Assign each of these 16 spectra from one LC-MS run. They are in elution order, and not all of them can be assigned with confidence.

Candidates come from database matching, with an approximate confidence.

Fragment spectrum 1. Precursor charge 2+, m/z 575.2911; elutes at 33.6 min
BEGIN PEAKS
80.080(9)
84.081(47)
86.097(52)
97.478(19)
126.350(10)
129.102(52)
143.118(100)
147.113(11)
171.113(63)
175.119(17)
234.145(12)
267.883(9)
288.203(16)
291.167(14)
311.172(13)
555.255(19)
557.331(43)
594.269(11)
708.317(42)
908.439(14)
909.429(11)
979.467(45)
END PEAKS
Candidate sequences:
1. AVASINSTN[Deamidated]GSK, good, 95%
Cleavages seen: 7 of 11
Source protein: Fatty aldehyde dehydrogenase HFD1 (HFD1, Q04458)
Protein positions: 322-333
Organism: Saccharomyces cerevisiae
Explained peaks: y1 = 147.113, y2 = 234.145, y3 = 291.167, y6 = 594.269, y7 = 708.317, y9 = 908.439, y10 = 979.467, b2 = 171.113, y1-H2O = 129.102, b4-H2O = 311.172, a2 = 143.118, K-NH3 immonium = 84.081, L/I immonium = 86.097

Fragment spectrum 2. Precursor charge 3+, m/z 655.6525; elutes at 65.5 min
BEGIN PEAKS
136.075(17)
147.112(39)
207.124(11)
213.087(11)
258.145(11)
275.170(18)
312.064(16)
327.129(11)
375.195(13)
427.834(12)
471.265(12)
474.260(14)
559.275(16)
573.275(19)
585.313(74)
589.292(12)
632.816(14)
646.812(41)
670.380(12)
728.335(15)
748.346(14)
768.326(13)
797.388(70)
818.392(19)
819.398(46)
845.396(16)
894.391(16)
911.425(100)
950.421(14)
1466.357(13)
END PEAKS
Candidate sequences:
1. SRLNNPDNPHFYYAQK as its M+1 isotope, firm, 99%
Cleavages seen: 9 of 15
Source protein: Chitin synthase 3 (CHS3, P29465)
Protein positions: 47-62
Organism: Saccharomyces cerevisiae
Explained peaks: y1 = 147.112, y2 = 275.170, y6 = 819.398, b4 = 471.265, b5 = 585.313, b7 = 797.388, b8 = 911.425, b10++ = 573.275, b11++ = 646.812, b12++ = 728.335, b14++ = 845.396, y2-NH3 = 258.145, b8-NH3 = 894.391, int(PD) = 213.087, int(NPD) = 327.129, Y immonium = 136.075

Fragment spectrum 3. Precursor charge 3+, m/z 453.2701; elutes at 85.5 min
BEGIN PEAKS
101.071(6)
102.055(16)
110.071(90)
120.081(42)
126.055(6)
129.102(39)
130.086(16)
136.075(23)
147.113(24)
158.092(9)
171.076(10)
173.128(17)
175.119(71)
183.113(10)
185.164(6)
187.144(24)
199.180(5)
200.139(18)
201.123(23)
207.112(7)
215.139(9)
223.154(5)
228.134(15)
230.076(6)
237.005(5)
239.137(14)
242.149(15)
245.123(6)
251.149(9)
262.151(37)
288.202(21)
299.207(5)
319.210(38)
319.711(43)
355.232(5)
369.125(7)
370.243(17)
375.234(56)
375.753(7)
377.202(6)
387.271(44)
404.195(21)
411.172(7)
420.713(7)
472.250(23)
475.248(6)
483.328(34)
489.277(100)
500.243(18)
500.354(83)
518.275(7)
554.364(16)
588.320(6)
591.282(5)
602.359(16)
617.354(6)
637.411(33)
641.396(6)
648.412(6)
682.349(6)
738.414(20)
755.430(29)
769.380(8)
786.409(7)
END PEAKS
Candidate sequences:
1. KLQIASNLNISR as its M+1 isotope, firm, 99%
Cleavages seen: 9 of 11
Source protein: G1/S-specific cyclin CLN2 (CLN2, P20438)
Protein positions: 364-375
Organism: Saccharomyces cerevisiae
Explained peaks: y1 = 175.119, y2 = 262.151, y3 = 375.234, y4 = 489.277, y5 = 602.359, b3 = 370.243, b4 = 483.328, b5 = 554.364, b6 = 641.396, y1-NH3 = 158.092, y2-NH3 = 245.123, y4-NH3 = 472.250, y7-NH3 = 786.409, b7-NH3 = 738.414, int(LQI) = 355.232, Q immonium = 101.071

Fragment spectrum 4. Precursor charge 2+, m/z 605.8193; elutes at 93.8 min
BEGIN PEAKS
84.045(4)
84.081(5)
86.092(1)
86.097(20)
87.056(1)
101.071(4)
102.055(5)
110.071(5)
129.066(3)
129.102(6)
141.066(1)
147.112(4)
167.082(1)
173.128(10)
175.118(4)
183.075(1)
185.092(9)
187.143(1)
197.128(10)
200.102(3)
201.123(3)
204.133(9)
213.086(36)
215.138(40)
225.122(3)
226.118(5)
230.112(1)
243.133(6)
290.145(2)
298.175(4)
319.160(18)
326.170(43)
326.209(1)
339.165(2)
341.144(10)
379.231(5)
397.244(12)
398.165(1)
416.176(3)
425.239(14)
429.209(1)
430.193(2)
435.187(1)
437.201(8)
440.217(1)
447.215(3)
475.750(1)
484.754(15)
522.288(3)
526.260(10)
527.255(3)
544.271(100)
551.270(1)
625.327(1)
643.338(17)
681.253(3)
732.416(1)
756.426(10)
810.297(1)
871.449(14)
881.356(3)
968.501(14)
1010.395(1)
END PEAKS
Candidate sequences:
1. ELPDLVPQN[Deamidated]GK, firm, 99%
Cleavages seen: 9 of 10
Source protein: Mitofusin FZO1 (FZO1, P38297)
Protein positions: 272-282
Organism: Saccharomyces cerevisiae
Explained peaks: y1 = 147.112, y2 = 204.133, y3 = 319.160, y4 = 447.215, y5 = 544.271, y6 = 643.338, y7 = 756.426, y8 = 871.449, y9 = 968.501, y9++ = 484.754, b2 = 243.133, y1-H2O = 129.102, y4-H2O = 429.209, y4-NH3 = 430.193, y9-H2O++ = 475.750, b2-H2O = 225.122, b4-H2O = 437.201, a1 = 102.055, a2 = 215.138, int(PD-CO) = 185.092, int(VP) = 197.128, int(PD) = 213.086, int(PQ) = 226.118, int(LPD) = 326.170, int(PQN[Deamidated]) = 341.144, int(PQN[Deamidated]G) = 398.165, int(PDLV) = 425.239, int(PDLVP) = 522.288, E-H2O immonium = 84.045, K-NH3 immonium = 84.081, L/I immonium = 86.097, Q immonium = 101.071

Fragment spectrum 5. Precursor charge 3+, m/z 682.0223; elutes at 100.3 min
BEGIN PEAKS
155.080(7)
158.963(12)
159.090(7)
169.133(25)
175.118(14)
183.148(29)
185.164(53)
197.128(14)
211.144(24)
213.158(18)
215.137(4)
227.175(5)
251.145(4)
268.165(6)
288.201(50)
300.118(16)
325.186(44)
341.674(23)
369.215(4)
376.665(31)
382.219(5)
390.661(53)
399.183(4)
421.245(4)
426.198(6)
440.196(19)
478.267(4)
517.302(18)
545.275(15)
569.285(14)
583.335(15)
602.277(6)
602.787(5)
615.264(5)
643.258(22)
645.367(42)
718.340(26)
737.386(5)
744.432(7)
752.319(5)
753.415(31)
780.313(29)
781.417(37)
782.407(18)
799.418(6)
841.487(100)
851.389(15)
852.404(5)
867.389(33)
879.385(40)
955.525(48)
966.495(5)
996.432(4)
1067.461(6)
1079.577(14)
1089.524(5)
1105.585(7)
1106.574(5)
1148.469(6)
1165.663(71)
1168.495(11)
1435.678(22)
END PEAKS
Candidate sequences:
1. RGS[Phospho]VYHVPLNPVQATAVR, good, 95%
Cleavages seen: 9 of 17
Source protein: Myosin-3 (MYO3, P36006)
Protein positions: 355-372
Organism: Saccharomyces cerevisiae
Explained peaks: y1 = 175.118, y5 = 517.302, y6 = 645.367, y7 = 744.432, y8 = 841.487, y8++ = 421.245, y9 = 955.525, y9++ = 478.267, y11 = 1165.663, y11++ = 583.335, b5 = 643.258, b6 = 780.313, b6++ = 390.661, b7 = 879.385, b7++ = 440.196, b9 = 1089.524, b10++ = 602.277, b4-H3PO4 = 382.219, b6-H3PO4++ = 341.674, b7-H3PO4 = 781.417, b10-H3PO4 = 1105.585, a5 = 615.264, a6 = 752.319, a7 = 851.389, int(VP-CO) = 169.133, int(PL-CO) = 183.148, int(VP) = 197.128, int(PL) = 211.144, int(PLN) = 325.186

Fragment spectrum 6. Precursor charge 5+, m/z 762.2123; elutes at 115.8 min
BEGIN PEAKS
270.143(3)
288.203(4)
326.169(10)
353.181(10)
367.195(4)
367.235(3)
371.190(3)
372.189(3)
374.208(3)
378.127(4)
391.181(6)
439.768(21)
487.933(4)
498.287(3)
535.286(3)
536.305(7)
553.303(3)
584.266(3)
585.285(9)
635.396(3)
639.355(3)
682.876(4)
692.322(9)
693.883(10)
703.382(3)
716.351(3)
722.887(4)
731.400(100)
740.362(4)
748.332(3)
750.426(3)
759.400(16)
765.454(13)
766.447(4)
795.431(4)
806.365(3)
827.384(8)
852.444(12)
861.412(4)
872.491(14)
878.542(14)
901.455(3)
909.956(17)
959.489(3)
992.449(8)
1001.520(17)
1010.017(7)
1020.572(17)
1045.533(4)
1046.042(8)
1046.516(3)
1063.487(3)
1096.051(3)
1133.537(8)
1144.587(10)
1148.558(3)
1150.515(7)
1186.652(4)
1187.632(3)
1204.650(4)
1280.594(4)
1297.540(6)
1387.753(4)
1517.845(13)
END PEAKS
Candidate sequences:
1. TKPLPVEPASPSISLPTATVDNQPSGQVDSRPLHIR as its M+2 isotope, good, 90%
Cleavages seen: 17 of 35
Source protein: Suppressor of yeast profilin deletion (SYP1, P25623)
Protein positions: 487-522
Organism: Saccharomyces cerevisiae
Explained peaks: y2 = 288.203, y5 = 635.396, y7 = 878.542, y7++ = 439.768, y11++ = 639.355, y12++ = 682.876, y13++ = 731.400, y13+++ = 487.933, y14++ = 795.431, y15++ = 852.444, y16++ = 909.956, y17++ = 959.489, y18++ = 1010.017, y19++ = 1045.533, y20++ = 1096.051, y21++ = 1144.587, b7 = 765.454, b10 = 1020.572, b12 = 1204.650, b15 = 1517.845, y13-NH3++ = 722.887, y16-NH3++ = 901.455, y18-NH3++ = 1001.520, b12-H2O = 1186.652, b12-NH3 = 1187.632, b14-NH3 = 1387.753, b14-H2O++ = 693.883, b15-H2O++ = 750.426, int(PTA) = 270.143, int(PVE) = 326.169, int(PASP) = 353.181, int(PTAT) = 371.190, int(PSISL) = 498.287, int(PLPVE) = 536.305, int(PSGQVD) = 584.266, int(PTATVD) = 585.285, y19++ iso1 = 1046.042

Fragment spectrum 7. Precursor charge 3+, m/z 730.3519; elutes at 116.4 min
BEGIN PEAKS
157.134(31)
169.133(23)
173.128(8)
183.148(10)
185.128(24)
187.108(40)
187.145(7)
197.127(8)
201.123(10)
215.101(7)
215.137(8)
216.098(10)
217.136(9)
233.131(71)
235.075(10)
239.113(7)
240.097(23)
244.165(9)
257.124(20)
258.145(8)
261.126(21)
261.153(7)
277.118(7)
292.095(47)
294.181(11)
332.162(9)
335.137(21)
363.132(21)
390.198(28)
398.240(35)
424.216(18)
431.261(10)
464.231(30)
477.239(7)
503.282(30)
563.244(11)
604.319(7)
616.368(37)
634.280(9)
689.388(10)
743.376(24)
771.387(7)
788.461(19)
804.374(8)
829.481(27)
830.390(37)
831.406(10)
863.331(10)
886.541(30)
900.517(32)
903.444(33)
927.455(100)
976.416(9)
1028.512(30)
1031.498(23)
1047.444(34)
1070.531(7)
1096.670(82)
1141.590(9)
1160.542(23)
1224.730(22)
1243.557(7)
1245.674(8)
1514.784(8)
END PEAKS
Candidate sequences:
1. LAFDYHGNELTPSSQYAFK as its M+1 isotope, good, 90%
Cleavages seen: 8 of 18
Source protein: Phosphatidylinositol 4-phosphate 5-kinase MSS4 (MSS4, P38994)
Protein positions: 421-439
Organism: Saccharomyces cerevisiae
Explained peaks: y2 = 294.181, y6 = 743.376, y7 = 830.390, y8 = 927.455, y8++ = 464.231, y9 = 1028.512, y10 = 1141.590, b2 = 185.128, b7 = 804.374, b9 = 1047.444, b10 = 1160.542, b11-H2O = 1243.557, a2 = 157.134, int(PSSQY) = 563.244, int(PSSQYA) = 634.280

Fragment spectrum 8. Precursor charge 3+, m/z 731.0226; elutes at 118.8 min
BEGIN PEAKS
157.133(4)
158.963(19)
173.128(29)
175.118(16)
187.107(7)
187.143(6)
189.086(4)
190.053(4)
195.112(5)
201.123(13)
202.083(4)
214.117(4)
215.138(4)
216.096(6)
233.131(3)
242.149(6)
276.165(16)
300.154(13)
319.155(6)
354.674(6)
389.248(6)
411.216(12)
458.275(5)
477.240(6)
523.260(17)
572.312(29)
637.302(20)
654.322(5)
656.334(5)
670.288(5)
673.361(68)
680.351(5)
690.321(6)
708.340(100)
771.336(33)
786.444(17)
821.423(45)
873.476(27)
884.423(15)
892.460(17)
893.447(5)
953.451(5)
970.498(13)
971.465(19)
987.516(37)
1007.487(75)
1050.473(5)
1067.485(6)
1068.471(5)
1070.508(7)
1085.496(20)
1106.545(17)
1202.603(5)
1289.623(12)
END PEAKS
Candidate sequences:
1. HGSLQGGAIADVNSITNS[Phospho]LTR, firm, 98%
Cleavages seen: 13 of 20
Source protein: Lysine-specific permease (LYP1, P32487)
Protein positions: 62-82
Organism: Saccharomyces cerevisiae
Explained peaks: y1 = 175.118, y2 = 276.165, y3 = 389.248, y5 = 670.288, y6 = 771.336, y7 = 884.423, y9 = 1085.496, b5 = 523.260, b7 = 637.302, b7++ = 319.155, b8 = 708.340, b8++ = 354.674, b9 = 821.423, b9++ = 411.216, b10 = 892.460, b11 = 1007.487, b12 = 1106.545, b14++ = 654.322, y4-H3PO4 = 458.275, y5-H3PO4 = 572.312, y6-H3PO4 = 673.361, y7-H3PO4 = 786.444, y8-H3PO4 = 873.476, y9-H3PO4 = 987.516, y9-H2O = 1067.485, y9-NH3 = 1068.471, b14-H2O = 1289.623, int(SL-CO) = 173.128, int(IT-CO) = 187.143, int(SL) = 201.123, int(NS) = 202.083, int(VN) = 214.117, int(IT) = 215.138, int(TN) = 216.096, int(LQ) = 242.149, int(IAD) = 300.154

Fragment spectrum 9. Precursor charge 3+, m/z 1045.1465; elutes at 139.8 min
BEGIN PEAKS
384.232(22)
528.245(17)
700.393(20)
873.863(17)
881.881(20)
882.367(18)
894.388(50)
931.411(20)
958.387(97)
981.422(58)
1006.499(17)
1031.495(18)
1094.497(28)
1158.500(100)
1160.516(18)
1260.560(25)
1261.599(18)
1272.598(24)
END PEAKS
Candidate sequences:
1. INRPAFSDETESNWDVILSGGSNDSM[Oxidation]FK as its M+1 isotope, tentative, 60%
Explained peaks: y4 = 528.245, y9 = 958.387, y11 = 1158.500, b3 = 384.232, b15++ = 881.881, b16++ = 931.411, y9-CH4SO = 894.388, y10-CH4SO = 981.422, y11-CH4SO = 1094.497

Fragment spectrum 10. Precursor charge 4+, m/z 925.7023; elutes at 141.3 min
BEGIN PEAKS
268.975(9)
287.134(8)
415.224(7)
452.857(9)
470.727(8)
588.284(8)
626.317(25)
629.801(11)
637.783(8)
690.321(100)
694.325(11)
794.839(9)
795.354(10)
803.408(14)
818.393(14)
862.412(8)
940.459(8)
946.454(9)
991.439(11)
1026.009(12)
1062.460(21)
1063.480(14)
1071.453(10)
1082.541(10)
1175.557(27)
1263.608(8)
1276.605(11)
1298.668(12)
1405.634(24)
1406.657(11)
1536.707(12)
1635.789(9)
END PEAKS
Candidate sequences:
1. GDREYQLEALTEMLTGQKPTGPGGAASHLPNAM[Oxidation]NK as its M+1 isotope, fair, 80%
2. GDREYQLEALTEMLTGQ[Deamidated]KPTGPGGAASHLPNAM[Oxidation]NK, speculative, 10%
The 1 Da shift has two readings: isotope or deamidation.
Source protein: Protein transport protein SEC23 (SEC23, P15303)
Protein positions: 184-218
Organism: Saccharomyces cerevisiae
Explained peaks (first sequence): y6 = 690.321, y7 = 803.408, y8 = 940.459, y8++ = 470.727, y17 = 1635.789, y17++ = 818.393, y28+++ = 946.454, b7 = 862.412, b8 = 991.439, b9 = 1062.460, b10 = 1175.557, b10++ = 588.284, b11 = 1276.605, b12 = 1405.634, b13 = 1536.707, y4-CH4SO = 415.224, y6-CH4SO = 626.317, b11-H2O++ = 629.801, b12-H2O++ = 694.325, int(TGQ) = 287.134

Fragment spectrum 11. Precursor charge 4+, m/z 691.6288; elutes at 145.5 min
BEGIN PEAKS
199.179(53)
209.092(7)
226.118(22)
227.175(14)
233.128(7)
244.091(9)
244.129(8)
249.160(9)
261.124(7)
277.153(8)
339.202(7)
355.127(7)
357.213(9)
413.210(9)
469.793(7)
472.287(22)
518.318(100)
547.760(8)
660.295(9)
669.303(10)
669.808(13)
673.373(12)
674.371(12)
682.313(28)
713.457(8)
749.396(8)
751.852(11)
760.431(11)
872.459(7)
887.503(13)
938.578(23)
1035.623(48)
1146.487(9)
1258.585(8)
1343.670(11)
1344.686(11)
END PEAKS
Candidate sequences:
1. DKLLNDEEHMLYIIPPQIKPLSR as its M+1 isotope, good, 90%
Cleavages seen: 6 of 22
Source protein: 2-(3-amino-3-carboxypropyl)histidine synthase subunit 1 (DPH1, P40487)
Protein positions: 211-233
Organism: Saccharomyces cerevisiae
Explained peaks: y4 = 472.287, y8 = 938.578, y8++ = 469.793, y9 = 1035.623, y9++ = 518.318, b2 = 244.129, b3 = 357.213, b9++ = 547.760, b2-H2O = 226.118, b3-H2O = 339.202, int(LL-CO) = 199.179, int(LL) = 227.175, int(LY-CO) = 249.160, int(LY) = 277.153

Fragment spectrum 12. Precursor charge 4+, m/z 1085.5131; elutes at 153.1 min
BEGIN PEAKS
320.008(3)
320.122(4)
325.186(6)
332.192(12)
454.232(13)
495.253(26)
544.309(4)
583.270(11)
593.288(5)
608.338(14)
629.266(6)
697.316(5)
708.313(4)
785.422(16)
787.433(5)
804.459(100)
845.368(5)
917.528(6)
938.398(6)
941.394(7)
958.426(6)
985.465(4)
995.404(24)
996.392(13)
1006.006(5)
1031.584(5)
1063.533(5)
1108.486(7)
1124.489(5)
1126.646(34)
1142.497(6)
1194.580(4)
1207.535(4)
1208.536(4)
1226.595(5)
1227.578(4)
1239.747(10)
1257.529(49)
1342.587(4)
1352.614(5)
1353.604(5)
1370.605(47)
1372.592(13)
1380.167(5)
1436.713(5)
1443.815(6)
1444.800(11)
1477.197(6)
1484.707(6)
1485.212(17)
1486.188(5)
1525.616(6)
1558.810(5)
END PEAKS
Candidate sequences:
1. VYSKDDTEGFDIPLNEENFNPMSHN[Deamidated]GQLNNIPVIYANK as its M+1 isotope, fair, 70%
2. VYSKDDTEGFDIPLNEENFNPMSHNGQLN[Deamidated]NIPVIYANK as its M+1 isotope, speculative, 15%
Source protein: Uncharacterized protein TRE1 (TRE1, Q08919)
Protein positions: 218-255
Organism: Saccharomyces cerevisiae
Explained peaks (first sequence): y3 = 332.192, y4 = 495.253, y5 = 608.338, y7 = 804.459, y8 = 917.528, y9 = 1031.584, y14 = 1558.810, y18++ = 1006.006, y26++ = 1484.707, b5 = 593.288, b6 = 708.313, b8 = 938.398, b10 = 1142.497, b11 = 1257.529, b11++ = 629.266, b12 = 1370.605, y7-NH3 = 787.433, b10-H2O = 1124.489, b12-H2O = 1352.614, int(GFD) = 320.122, int(PLN) = 325.186, int(PVIYA) = 544.309, int(PLNEE) = 583.270, int(PLNEEN) = 697.316, y26++ iso1 = 1485.212

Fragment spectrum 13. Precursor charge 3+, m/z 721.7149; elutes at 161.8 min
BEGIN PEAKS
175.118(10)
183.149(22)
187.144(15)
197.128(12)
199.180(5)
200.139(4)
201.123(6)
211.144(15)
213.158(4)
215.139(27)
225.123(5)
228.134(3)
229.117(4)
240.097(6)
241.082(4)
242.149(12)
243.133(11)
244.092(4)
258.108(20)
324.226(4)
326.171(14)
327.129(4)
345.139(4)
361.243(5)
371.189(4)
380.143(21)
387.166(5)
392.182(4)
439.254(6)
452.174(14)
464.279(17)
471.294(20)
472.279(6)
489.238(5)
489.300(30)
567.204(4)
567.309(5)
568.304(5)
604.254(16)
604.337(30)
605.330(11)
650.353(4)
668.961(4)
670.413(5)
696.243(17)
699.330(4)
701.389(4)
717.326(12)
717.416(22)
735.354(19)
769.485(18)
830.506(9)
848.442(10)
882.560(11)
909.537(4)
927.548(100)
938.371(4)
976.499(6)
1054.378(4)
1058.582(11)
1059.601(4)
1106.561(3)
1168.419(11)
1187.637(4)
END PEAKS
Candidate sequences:
1. ELTYDLLQEMPLLN[Deamidated]QTIK, firm, 98%
Cleavages seen: 11 of 17
Source protein: Lanosterol 14-alpha demethylase CYP51 (ERG11, P10614)
Protein positions: 354-371
Organism: Saccharomyces cerevisiae
Explained peaks: y3 = 361.243, y4 = 489.300, y5 = 604.337, y6 = 717.416, y7 = 830.506, y8 = 927.548, y8++ = 464.279, y9 = 1058.582, y10 = 1187.637, b2 = 243.133, b6 = 735.354, b7 = 848.442, b8 = 976.499, y4-H2O = 471.294, y4-NH3 = 472.279, y8-H2O = 909.537, b2-H2O = 225.123, b3-H2O = 326.171, b4-H2O = 489.238, b5-H2O = 604.254, a2 = 215.139, int(PL-CO) = 183.149, int(DL-CO) = 201.123, int(PL) = 211.144, int(DL) = 229.117, int(QE-H2O) = 240.097, int(LQ) = 242.149, int(N[Deamidated]Q) = 244.092, int(QE) = 258.108, int(PLL) = 324.226, int(N[Deamidated]QT-H2O) = 327.129, int(N[Deamidated]QT) = 345.139, int(TYD) = 380.143, int(YDL) = 392.182, int(PLLN[Deamidated]) = 439.254

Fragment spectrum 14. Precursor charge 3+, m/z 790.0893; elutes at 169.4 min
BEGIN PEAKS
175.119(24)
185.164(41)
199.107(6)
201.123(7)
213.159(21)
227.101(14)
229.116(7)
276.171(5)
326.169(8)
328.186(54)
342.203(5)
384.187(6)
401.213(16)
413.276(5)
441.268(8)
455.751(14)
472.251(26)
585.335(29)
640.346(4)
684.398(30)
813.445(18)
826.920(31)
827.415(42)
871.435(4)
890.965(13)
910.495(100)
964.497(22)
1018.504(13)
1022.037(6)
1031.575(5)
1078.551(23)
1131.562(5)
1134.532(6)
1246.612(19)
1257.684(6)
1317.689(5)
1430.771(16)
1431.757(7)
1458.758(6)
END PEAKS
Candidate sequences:
1. VLDLFKPFESFLPEVIAPER, carrying a sodium ion in place of a proton (+21.982 Da) at an undetermined site, good, 90%
Source protein: Protein transport protein SEC61 (SEC61, P32915)
Protein positions: 6-25
Organism: Saccharomyces cerevisiae
Explained peaks: y1 = 175.119, y3 = 401.213, y4 = 472.251, y5 = 585.335, y6 = 684.398, y7 = 813.445, y8 = 910.495, y8++ = 455.751, y11 = 1257.684, y14++ = 826.920, y15++ = 890.965, y16++ = 964.497, y18++ = 1078.551, b2 = 213.159, b3 = 328.186, b4 = 441.268, b12 = 1458.758, y3-NH3 = 384.187, a2 = 185.164, a4 = 413.276, a12 = 1430.771, int(PE-CO) = 199.107, int(LD-CO) = 201.123, int(PE) = 227.101, int(LD) = 229.116, int(FK) = 276.171, int(PEV) = 326.169, int(LDL) = 342.203, y14++ iso1 = 827.415

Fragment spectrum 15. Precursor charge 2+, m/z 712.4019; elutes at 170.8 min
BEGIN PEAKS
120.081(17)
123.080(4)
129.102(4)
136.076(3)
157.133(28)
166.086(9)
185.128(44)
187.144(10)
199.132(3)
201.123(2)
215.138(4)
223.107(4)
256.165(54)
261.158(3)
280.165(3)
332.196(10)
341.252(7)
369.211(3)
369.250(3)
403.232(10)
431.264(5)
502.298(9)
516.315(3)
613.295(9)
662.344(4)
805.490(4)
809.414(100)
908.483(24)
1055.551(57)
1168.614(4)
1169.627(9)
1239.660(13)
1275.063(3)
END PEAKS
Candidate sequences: not identified

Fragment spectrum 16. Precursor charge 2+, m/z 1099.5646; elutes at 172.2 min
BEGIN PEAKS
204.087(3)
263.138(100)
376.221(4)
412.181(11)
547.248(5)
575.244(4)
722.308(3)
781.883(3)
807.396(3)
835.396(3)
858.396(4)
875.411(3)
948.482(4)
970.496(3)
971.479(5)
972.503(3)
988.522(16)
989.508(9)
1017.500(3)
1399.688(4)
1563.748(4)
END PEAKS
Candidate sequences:
1. FGQDVTLNLPEGQYFLIPF, good, 90%
Cleavages seen: 6 of 18
Source protein: Increased recombination centers protein 22 (IRC22, P40006)
Protein positions: 126-144
Organism: Saccharomyces cerevisiae
Explained peaks: y2 = 263.138, y3 = 376.221, b5 = 547.248, b8 = 875.411, b9 = 988.522, b13 = 1399.688, b8-NH3 = 858.396, b9-H2O = 970.496, b9-NH3 = 971.479, int(PEGQ) = 412.181, int(PEGQY) = 575.244, int(PEGQYF) = 722.308

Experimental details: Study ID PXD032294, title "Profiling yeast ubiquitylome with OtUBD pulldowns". The sample was sourced from Saccharomyces cerevisiae. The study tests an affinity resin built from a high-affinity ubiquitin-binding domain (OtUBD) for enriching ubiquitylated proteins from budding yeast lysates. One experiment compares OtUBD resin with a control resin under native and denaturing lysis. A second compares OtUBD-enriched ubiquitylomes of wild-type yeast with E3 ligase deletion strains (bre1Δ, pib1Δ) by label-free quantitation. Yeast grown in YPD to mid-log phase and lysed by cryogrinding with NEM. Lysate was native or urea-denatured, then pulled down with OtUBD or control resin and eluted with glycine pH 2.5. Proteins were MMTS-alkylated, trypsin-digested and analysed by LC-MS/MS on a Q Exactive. Sample details: material: whole cell lysate, affinity pulldown eluate; medium: YPD; time: mid-exponential phase. Proteins were cut into peptides with trypsin. Source instrument: Q Exactive.